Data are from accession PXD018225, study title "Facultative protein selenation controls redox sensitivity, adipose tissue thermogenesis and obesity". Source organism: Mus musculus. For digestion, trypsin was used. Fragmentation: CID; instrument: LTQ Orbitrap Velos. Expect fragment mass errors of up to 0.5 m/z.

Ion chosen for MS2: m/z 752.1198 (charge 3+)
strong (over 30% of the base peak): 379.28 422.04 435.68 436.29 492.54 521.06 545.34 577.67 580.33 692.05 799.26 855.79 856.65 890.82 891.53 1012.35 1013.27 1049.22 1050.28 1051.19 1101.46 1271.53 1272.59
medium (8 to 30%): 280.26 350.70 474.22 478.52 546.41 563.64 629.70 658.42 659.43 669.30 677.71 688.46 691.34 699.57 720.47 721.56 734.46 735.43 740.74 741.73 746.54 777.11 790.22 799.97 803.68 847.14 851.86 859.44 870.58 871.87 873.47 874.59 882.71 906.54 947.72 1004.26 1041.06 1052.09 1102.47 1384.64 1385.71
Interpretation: (+229.16)-K(+229.16)LGILGLC(+125.05)NTLAIEGR
Estimated confidence: 0.99
Mass error: +4.0 ppm
Matched intensity: 50%
Protein: Peroxisomal multifunctional enzyme type 2 (Hsd17b4, P51660)
Location: 168-183
Termini: one end was not made by the enzyme
Fragment annotation:
350.70,b2++
379.28,b3++
436.29,b4++
474.22,y4
492.54,b5++
521.06,b6++
545.34,y5
546.41,y5 isotope
577.67,b7++
658.42,y6
691.34,b8++
799.26,b10++
855.79,b11++
870.58,b4
873.47,y8
874.59,y8 isotope
891.53,b12++
947.72,b13++
1012.35,b14++
1041.06,b15++
1101.46,y9
1102.47,y9 isotope
1271.53,y11
1384.64,y12
1385.71,y12 isotope